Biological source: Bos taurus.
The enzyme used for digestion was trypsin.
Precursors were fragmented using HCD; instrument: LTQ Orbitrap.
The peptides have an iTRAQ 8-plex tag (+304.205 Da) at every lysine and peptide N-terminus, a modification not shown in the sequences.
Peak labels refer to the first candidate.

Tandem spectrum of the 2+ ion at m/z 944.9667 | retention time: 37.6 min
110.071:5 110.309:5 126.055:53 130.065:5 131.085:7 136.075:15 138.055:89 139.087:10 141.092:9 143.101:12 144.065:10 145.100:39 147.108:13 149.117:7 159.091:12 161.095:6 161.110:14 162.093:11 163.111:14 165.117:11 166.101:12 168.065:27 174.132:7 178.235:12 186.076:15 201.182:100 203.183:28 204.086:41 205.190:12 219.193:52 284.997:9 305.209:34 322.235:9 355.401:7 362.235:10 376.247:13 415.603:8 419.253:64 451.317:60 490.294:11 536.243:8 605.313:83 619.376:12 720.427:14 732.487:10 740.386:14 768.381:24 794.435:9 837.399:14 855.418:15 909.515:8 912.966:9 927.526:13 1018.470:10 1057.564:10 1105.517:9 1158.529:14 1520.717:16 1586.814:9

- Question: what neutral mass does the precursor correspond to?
  Neutral mass = 2 × (m/z − 1.00728) = 1887.919 Da.

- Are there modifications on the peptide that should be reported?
  Yes, modified as follows: oxidation on M8.

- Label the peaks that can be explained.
  * 451.317 = y1 +K
* 419.253 = b1 +N
* 490.294 = b2 +A
* 605.313 = b3 +D
* 768.381 = b4 +Y
* 855.418 = b5 +S
* 1018.470 = b6 +Y
* 1105.517 = b7 +S
* 720.427 = y3-CH4SO
* 1057.564 = y6-CH4SO
* 837.399 = b5-H2O
* 740.386 = a4
* 912.966 = prec-CH4SO++
* 136.075 = imm. Y
* 159.091 = imm. W
* 305.209 = cleaved tag

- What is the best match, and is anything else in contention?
    NADYSYSM[Oxidation]WK (confidence 98%)

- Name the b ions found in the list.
  b1, b2, b3, b4, b5, b6 and b7.

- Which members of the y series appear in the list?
  y1.

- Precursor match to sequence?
  m/z (calc) = 944.9716; error = -5.2 ppm.